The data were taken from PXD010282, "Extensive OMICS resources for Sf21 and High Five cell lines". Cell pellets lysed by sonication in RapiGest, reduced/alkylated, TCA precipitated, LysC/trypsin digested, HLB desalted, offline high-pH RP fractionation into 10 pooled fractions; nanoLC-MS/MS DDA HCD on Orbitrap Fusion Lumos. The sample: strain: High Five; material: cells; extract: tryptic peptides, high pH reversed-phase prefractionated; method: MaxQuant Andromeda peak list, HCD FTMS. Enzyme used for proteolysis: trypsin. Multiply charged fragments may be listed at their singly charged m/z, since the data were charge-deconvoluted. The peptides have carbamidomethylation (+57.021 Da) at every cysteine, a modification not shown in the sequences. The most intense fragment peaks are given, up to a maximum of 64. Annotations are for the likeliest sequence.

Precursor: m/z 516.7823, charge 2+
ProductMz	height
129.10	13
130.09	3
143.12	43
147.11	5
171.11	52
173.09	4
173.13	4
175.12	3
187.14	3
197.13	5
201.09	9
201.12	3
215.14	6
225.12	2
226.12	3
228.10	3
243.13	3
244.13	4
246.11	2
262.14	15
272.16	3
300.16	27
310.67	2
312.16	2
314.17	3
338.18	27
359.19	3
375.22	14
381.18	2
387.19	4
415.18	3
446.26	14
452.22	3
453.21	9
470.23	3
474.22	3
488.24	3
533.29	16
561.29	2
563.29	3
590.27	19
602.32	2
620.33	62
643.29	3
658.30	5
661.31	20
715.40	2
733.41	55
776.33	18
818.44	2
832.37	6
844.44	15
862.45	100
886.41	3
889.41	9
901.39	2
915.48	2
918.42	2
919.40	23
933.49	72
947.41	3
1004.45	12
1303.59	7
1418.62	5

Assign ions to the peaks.
147.11,y1 +K
262.14,y2 +D
375.22,y3 +L
446.26,y4 +A
533.29,y5 +S
620.33,y6 +S
310.67,y6(2+)
733.41,y7 +L
862.45,y8 +E
933.49,y9 +A
171.11,b2 +VA
300.16,b3 +E
129.10,y1-H2O
130.09,y1-NH3
244.13,y2-H2O
602.32,y6-H2O
715.40,y7-H2O
844.44,y8-H2O
915.48,y9-H2O
143.12,a2
272.16,a3
173.09,int AE-CO
173.13,int LS-CO
201.09,int AE
201.12,int LS
215.14,int EL-CO
225.12,int EL-H2O
228.10,int SSA-H2O
243.13,int EL
246.11,int SSA
314.17,int AEL
359.19,int LSSA
387.19,int SALD

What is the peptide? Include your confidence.
VAELSSALDK
ID confidence: 99%